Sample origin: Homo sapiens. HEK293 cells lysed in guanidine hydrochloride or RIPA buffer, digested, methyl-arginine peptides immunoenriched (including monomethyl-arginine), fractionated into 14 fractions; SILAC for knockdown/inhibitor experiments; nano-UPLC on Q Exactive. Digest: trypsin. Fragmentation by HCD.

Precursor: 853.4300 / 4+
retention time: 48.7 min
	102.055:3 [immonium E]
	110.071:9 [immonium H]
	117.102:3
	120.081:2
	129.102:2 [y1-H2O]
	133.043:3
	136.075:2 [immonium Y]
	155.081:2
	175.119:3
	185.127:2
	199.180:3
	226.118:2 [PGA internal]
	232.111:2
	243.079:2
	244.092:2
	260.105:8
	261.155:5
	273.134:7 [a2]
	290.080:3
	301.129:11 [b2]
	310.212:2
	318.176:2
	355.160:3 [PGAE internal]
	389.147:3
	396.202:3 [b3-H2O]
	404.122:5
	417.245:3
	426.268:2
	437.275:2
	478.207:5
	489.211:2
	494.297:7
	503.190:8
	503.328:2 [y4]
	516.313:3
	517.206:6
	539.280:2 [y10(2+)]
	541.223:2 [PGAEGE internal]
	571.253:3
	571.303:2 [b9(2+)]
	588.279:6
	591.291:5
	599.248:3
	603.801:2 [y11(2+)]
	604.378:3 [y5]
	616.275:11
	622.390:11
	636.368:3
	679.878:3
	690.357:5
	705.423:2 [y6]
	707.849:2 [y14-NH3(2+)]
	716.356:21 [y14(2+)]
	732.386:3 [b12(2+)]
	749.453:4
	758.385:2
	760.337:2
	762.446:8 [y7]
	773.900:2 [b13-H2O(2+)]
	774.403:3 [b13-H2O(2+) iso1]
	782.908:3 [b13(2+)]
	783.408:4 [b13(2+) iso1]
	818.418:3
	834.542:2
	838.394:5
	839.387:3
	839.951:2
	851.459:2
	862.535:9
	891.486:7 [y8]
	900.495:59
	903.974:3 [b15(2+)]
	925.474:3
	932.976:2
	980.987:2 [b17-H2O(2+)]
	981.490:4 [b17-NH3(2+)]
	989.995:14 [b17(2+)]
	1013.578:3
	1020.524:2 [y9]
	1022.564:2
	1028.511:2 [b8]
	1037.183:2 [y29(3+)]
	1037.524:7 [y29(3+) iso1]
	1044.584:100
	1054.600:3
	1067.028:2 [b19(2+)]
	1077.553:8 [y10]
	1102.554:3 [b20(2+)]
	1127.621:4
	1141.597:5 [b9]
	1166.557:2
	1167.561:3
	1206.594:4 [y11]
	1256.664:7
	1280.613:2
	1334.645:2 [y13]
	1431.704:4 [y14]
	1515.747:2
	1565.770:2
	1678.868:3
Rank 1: HYLSEELRLPPQTLEGDPGAEGEEGTTTVRK as its M+1 isotope, 0.90
Mods: none | Chemical formula: C146H233N41O53 | Explained intensity: 32% | Bonds covered: 17 of 30 | Protein match: 7SK snRNA methylphosphate capping enzyme (MEPCE, Q7L2J0) | Position in protein: 489-519 | Species: Homo sapiens | Neutral mass: 3409.691 Da (M+1 peak) | Order not fixed by the main ion series: H1-Y2, L3-R8, P10-Q12, L14-E15, G16-D17, T28-K31